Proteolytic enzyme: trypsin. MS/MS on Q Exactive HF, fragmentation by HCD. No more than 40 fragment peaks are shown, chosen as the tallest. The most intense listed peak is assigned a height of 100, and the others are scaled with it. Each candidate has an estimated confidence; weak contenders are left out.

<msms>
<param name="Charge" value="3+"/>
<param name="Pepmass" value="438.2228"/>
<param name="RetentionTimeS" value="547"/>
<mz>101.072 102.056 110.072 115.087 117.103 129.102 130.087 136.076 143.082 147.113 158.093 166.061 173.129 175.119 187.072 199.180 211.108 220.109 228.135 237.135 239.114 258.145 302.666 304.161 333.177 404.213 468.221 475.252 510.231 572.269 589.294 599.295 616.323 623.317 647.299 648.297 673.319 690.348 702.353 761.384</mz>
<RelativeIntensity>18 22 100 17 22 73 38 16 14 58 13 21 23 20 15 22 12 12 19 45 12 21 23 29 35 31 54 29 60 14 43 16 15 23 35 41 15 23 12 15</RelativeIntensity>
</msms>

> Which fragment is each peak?
110.07 is immonium H | 129.10 is y1-H2O | 510.23 is b5 | 147.11 is y1 | 237.14 is b2 | 589.29 is y6 | 130.09 is y1-NH3 | 333.18 is y3 | 404.21 is y4 | 475.25 is y5 | 623.32 is b6 | 690.35 is y7 | 102.06 is immonium E | 258.15 is y2-H2O | 115.09 is int. AA-CO | 673.32 is y7-NH3 | 187.07 is int. GE | 143.08 is int. AA | 572.27 is y6-NH3

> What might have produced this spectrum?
{"VHSGEITNAAGEK": "99%"}

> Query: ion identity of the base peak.
m/z: 110.072 | Ion: immonium H | Description: the immonium ion of histidine

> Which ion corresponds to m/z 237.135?
Ion: b2. m/z: 237.135. Corresponds to the first 2 residues (VH), charge 1+.

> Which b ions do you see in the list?
b2, b5 and b6.